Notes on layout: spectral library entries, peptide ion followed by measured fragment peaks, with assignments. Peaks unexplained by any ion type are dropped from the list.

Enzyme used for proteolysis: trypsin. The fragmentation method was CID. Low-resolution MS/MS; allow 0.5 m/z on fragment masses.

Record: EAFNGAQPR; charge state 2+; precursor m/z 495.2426
175.17 ... 8 y1
183.15 ... 3 b2-H2O
201.15 ... 4 b2
254.30 ... 3 y2-H2O
255.24 ... 4 y2-NH3
272.29 ... 100 y2
330.29 ... 6 b3-H2O
348.28 ... 4 b3
400.37 ... 32 y3
401.34 ... 5 y3 M+1
501.30 ... 34 b5-H2O
528.37 ... 61 y5
529.34 ... 6 y5 M+1
572.26 ... 36 b6-H2O
590.39 ... 4 b6
625.43 ... 11 y6-NH3
642.45 ... 36 y6
643.53 ... 5 y6 M+1
700.32 ... 16 b7-H2O
718.39 ... 12 b7
719.41 ... 3 b7 M+1
789.50 ... 14 y7
790.50 ... 3 y7 M+1
Match confidence: near certain

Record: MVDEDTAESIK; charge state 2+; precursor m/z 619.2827
203.09 ... 12 a2
231.16 ... 8 b2
346.23 ... 5 b3
347.27 ... 5 y3
458.35 ... 2 y4-H2O
475.26 ... 4 b4
476.31 ... 5 y4
477.38 ... 1 y4 M+1
648.40 ... 11 y6
649.37 ... 3 y6 M+1
691.31 ... 3 b6
692.34 ... 2 b6 M+1
762.38 ... 2 b7
763.47 ... 21 y7
764.42 ... 6 y7 M+1
892.42 ... 15 y8
893.47 ... 4 y8 M+1
989.49 ... 7 y9-H2O
1007.49 ... 100 y9
1008.48 ... 36 y9 M+1
1106.55 ... 9 y10
1107.52 ... 4 y10 M+1
Match confidence: near certain

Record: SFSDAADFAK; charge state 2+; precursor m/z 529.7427
207.13 ... 25 a2
235.10 ... 22 b2
322.23 ... 3 b3
365.35 ... 8 y3
403.81 ... 15 y8-H2O++
437.21 ... 4 b4
551.36 ... 16 y5
561.30 ... 3 b6-H2O
579.40 ... 3 b6
622.37 ... 13 y6
737.33 ... 17 y7
806.41 ... 15 y8-H2O
824.42 ... 100 y8
825.41 ... 3 y8 M+1
Match confidence: near certain

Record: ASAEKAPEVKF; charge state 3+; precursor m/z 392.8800
159.10 ... 4 b2
310.40 ... 7 y5++
409.73 ... 3 y7++
474.21 ... 11 y8++
509.95 ... 100 y9++
522.34 ... 3 y4
553.47 ... 22 y10++
558.52 ... 19 b6
Match confidence: near certain

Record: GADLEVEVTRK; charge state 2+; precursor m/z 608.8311
244.16 ... 13 b3
329.27 ... 11 a4
357.31 ... 10 b4
366.44 ... 9 y6++
404.29 ... 20 y3
421.96 ... 11 y7-H2O++
430.91 ... 8 y7++
458.31 ... 8 a5
468.28 ... 14 b5-H2O
478.35 ... 10 y8-H2O++
486.35 ... 9 b5 or y4-NH3
614.42 ... 5 y5-H2O
632.42 ... 77 y5
633.43 ... 19 y5 M+1
714.47 ... 10 b7 or y6-NH3
731.49 ... 100 y6
732.51 ... 37 y6 M+1
813.29 ... 6 b8
842.60 ... 8 y7-H2O
843.62 ... 5 y7-H2O M+1
860.52 ... 56 y7
861.54 ... 24 y7 M+1
1070.55 ... 10 b10
1088.60 ... 19 y9
1089.63 ... 7 y9 M+1
Match confidence: near certain